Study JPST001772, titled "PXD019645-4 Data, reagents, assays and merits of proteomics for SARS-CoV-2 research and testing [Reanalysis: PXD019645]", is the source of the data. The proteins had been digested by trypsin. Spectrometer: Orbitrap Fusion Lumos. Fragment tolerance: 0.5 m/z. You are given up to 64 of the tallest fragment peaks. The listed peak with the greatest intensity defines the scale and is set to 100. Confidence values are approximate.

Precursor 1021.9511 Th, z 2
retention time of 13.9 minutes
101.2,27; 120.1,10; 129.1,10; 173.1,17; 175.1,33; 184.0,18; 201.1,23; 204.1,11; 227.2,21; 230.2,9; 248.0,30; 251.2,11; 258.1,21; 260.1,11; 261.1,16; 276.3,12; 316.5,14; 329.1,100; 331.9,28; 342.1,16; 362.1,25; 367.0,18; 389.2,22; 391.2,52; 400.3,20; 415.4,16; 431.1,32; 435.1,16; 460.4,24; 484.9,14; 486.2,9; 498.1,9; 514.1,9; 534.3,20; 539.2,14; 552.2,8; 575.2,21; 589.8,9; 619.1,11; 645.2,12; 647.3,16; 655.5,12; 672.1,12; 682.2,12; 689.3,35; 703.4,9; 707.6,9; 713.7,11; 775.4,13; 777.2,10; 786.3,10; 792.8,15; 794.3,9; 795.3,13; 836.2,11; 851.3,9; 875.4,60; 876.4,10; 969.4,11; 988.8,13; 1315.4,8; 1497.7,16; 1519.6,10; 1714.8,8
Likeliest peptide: AEQMFGEM[Oxidation]EVWNAISER
Reliability: 98%
Calculated monoisotopic mass: 2041.8874 Da
Error: +0.1 ppm
Share of listed intensity explained: 37%
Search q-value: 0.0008
Neutral mass: 2041.888 Da
Explained peaks: 175.1 y(1); 391.2 y(3); 575.2 y(5); 689.3 y(6); 875.4 y(7); 552.2 y(9)++; 1714.8 y(14); 201.1 b(2); 329.1 b(3); 486.2 y(4)-H2O; 647.3 b(6)-NH3; 775.4 b(7)-H2O; 173.1 a(2); 120.1 imm(F); 876.4 y(7) isotope